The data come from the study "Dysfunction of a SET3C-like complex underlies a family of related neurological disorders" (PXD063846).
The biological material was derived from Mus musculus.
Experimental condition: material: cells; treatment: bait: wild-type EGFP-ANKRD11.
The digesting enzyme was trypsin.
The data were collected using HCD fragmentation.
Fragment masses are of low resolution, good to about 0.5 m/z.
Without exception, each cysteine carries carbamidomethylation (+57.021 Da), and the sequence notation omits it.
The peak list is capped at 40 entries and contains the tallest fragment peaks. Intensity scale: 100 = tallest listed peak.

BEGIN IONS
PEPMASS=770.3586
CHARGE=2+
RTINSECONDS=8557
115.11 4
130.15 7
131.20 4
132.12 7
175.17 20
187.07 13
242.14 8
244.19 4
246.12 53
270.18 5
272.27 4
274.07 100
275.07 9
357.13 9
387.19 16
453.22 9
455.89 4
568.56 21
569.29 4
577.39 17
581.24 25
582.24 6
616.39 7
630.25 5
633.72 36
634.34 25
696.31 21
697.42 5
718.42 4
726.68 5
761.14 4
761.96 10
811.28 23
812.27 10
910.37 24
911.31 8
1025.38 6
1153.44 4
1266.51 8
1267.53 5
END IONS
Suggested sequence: SWLQDVDDKYDR [confident, 99%]
Theoretical neutral mass: 1538.7001 Da
Error: +1.6 ppm
Share of listed intensity explained: 73%
Bonds covered: 10 of 11
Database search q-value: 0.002
Measured neutral mass: 1538.703 Da
Termini: one end was not made by the enzyme
Assignments:
m/z 175.17: y1
m/z 246.12: a2
m/z 274.07: b2
m/z 387.19: b3
m/z 453.22: y3
m/z 455.89: y7(2+)
m/z 577.39: y9(2+)
m/z 581.24: y4
m/z 582.24: y4 iso1
m/z 630.25: b5
m/z 633.72: y10(2+)
m/z 696.31: y5
m/z 697.42: y5 iso1
m/z 726.68: y11(2+)
m/z 811.28: y6
m/z 812.27: y6 iso1
m/z 910.37: y7
m/z 911.31: y7 iso1
m/z 1025.38: y8
m/z 1153.44: y9
m/z 1266.51: y10
m/z 1267.53: y10 iso1